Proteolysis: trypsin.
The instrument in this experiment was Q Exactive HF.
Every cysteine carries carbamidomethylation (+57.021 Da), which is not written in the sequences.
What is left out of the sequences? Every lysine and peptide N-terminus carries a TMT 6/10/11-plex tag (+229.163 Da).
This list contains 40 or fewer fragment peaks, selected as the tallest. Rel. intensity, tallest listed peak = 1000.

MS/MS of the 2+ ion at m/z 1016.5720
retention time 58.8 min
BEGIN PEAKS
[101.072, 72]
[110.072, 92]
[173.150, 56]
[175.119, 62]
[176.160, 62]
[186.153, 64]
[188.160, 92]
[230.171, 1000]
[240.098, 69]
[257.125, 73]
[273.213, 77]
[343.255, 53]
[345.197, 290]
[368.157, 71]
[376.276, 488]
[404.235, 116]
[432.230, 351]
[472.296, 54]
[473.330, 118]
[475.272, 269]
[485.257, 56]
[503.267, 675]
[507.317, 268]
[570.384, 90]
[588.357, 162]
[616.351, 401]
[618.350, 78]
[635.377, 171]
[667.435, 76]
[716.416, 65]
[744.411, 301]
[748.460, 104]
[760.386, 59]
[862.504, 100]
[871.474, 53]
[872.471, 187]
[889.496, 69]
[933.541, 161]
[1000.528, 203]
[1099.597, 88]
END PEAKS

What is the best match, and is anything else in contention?
DSAIQQQVANLQMK
Confidence: 99%

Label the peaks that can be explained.
230.171: tag ion, 503.267: b3, 376.276: y1, 616.351: b4, 432.230: b2, 744.411: b5, 345.197: b1, 475.272: a3, 507.317: y2, 1000.528: b7, 872.471: b6, 635.377: y3, 588.357: a4, 933.541: y6, 404.235: a2, 748.460: y4, 862.504: y5, 1099.597: b8, 618.350: y3-NH3, 257.125: internal-QQ, 101.072: immonium Q, 716.416: a5, 485.257: b3-H2O

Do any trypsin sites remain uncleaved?
None were missed.